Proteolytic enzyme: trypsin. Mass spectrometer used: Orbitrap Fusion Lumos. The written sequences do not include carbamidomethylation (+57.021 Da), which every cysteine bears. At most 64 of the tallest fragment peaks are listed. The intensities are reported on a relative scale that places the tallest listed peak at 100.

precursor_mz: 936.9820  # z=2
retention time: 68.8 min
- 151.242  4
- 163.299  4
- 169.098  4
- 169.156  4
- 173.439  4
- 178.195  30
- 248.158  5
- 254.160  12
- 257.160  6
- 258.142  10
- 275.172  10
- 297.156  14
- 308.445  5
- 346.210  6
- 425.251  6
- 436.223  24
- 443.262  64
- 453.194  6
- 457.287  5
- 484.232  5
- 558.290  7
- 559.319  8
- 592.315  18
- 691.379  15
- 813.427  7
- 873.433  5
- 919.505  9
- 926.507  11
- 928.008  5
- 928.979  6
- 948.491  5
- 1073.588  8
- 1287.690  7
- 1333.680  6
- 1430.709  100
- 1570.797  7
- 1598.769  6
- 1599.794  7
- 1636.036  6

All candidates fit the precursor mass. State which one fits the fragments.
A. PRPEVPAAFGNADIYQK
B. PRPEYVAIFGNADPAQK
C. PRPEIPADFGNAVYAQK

Candidate B.

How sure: 99%
Peak identities: 1430.709 [b13]; 443.262 [y4]; 297.156 [int. PAQ]; 254.160 [b2]; 926.507 [b8]; 275.172 [y2]; 258.142 [y2-NH3]; 1073.588 [b9]; 558.290 [y5]; 813.427 [b7]; 257.160 [y2-H2O]; 425.251 [y4-H2O]; 346.210 [y3]; 169.098 [int. PA]